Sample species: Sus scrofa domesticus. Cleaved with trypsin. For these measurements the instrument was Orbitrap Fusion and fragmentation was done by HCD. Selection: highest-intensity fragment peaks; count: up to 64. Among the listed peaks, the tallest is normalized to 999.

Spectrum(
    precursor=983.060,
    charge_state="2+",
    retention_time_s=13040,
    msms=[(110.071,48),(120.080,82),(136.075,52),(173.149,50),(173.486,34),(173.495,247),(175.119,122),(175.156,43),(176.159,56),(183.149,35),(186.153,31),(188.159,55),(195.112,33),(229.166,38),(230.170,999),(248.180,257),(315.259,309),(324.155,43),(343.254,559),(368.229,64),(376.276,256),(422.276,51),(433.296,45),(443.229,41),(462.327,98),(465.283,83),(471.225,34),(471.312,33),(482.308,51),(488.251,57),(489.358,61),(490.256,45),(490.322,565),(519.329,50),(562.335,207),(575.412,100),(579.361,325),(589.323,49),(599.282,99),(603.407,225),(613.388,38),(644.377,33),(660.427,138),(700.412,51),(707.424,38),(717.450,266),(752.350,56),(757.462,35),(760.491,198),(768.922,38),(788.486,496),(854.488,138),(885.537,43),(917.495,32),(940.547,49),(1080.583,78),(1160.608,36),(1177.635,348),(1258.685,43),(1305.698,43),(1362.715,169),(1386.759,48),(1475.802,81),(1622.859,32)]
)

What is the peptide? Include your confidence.
[TMT6plex]-LFIGGAPPEFQPPPLR - 99%

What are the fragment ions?
175.119 is y1 +R | 482.308 is y4 +PPL | 579.361 is y5 +P | 707.424 is y6 +Q | 854.488 is y7 +F | 1080.583 is y9 +PE | 1177.635 is y10 +P | 589.323 is y10(2+) | 1305.698 is y12 +GA | 1362.715 is y13 +G | 1475.802 is y14 +I | 1622.859 is y15 +F | 343.254 is b1 +[TMT6plex]-L | 490.322 is b2 +F | 603.407 is b3 +I | 660.427 is b4 +G | 717.450 is b5 +G | 788.486 is b6 +A | 885.537 is b7 +P | 1386.759 is b11 | 368.229 is y3-17 | 465.283 is y4-17 | 562.335 is y5-17 | 1160.608 is y10-17 | 315.259 is a1 | 462.327 is a2 | 575.412 is a3 | 760.491 is a6 | 195.112 is internal-PP | 324.155 is internal-PPE | 471.225 is internal-PPEF | 599.282 is internal-PPEFQ | 120.080 is Imm-F | 230.170 is intact tag